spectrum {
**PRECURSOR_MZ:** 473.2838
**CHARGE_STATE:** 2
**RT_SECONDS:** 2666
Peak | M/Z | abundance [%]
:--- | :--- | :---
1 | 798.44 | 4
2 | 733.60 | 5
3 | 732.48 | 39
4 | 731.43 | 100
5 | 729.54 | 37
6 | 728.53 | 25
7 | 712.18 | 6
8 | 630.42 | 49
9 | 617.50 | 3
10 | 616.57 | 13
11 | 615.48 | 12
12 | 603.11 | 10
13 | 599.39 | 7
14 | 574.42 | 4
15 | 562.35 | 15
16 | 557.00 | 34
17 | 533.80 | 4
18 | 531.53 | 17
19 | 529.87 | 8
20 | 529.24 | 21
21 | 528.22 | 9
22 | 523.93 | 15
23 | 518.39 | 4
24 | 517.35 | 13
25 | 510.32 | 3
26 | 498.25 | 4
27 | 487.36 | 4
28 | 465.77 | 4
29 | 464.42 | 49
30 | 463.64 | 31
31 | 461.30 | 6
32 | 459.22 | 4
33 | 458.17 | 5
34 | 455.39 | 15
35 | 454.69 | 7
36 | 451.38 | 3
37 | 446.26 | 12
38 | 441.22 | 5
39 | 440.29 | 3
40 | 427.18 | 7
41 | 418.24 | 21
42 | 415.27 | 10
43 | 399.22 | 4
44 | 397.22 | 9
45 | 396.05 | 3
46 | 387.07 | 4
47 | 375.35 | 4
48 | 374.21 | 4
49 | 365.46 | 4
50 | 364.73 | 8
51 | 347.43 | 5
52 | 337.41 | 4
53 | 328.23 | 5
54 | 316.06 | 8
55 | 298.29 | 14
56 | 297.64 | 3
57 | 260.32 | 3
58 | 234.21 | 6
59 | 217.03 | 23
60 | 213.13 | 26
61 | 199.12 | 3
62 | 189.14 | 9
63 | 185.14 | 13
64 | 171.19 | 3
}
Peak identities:
234.21	y2+
418.24	y4+
630.42	y6+
729.54	y7+
217.03	b2+
415.27	b4+
528.22	b5+
599.39	b6+
199.12	b2-H2O+
298.29	b3-H2O+
397.22	b4-H2O+
510.32	b5-H2O+
189.14	a2+
316.06	b3+ or y6++
464.42	precursor-H2O++
Matches:
  DTVVLAISK | 99%
PTMs: none
Chemical formula: C42H76N10O14
Bonds covered: 6 of 8
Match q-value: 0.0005
Protein match: Thiol peroxidase (tpx, A0A0P0FKD8)
Neutral mass: 944.553 Da

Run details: Biological source: Bacteroides thetaiotaomicron. Bacteroides thetaiotaomicron strain 3731 was grown on seaweed-derived carrageenan or galactose as the sole carbon source, in triplicate. Soluble, secreted and membrane proteomes were enriched and analysed by LC-MS/MS to find proteins used in seaweed polysaccharide degradation. Conditions of this sample: strain: 3731. The protein sample was treated with trypsin for digestion. Setup: LTQ Orbitrap Classic, CID. The fragment scans are low resolution (about ±0.5 m/z).